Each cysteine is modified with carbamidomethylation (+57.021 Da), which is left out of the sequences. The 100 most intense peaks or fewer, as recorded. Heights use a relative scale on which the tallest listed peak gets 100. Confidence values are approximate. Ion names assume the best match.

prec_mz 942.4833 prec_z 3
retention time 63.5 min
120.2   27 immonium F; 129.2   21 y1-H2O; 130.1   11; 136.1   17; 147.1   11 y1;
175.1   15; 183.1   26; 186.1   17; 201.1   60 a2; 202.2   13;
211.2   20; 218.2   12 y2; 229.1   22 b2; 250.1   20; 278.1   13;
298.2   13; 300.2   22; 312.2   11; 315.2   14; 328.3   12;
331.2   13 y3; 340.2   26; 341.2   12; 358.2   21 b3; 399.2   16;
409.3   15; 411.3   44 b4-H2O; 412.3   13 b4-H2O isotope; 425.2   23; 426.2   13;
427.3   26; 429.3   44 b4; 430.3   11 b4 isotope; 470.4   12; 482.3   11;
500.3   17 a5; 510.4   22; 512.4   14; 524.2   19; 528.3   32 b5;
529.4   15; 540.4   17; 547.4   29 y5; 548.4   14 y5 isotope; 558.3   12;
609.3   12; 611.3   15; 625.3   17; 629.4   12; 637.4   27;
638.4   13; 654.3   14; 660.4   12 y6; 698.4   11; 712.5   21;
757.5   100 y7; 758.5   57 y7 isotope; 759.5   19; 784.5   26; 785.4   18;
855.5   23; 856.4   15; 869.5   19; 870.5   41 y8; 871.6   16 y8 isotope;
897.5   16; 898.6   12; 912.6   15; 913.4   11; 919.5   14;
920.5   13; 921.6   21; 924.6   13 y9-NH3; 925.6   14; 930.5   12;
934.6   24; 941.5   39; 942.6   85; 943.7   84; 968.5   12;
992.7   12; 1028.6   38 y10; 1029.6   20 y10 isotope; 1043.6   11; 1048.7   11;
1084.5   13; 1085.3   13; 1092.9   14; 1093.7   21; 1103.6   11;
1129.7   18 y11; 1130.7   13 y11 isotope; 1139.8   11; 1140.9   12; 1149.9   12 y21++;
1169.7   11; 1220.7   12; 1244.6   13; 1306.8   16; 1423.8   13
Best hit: EVEAVIPEHCIFASNTSALPISEIAK
Confidence: 0.99
Modified residues: only the fixed ones
Chemical formula: C125H201N31O41S
Monoisotopic mass: 2824.4317 Da
Intensity explained: 36%
Observed mass: 2824.428 Da

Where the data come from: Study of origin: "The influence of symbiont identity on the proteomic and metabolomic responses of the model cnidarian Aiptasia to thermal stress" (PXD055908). The sample material stems from Exaiptasia diaphana. Conditions of this sample: material: host tissue fraction (symbionts removed). Proteolysis was carried out with trypsin. Recorded with HCD fragmentation (instrument: Orbitrap Fusion Lumos). The fragment scans are low resolution (about ±0.5 m/z).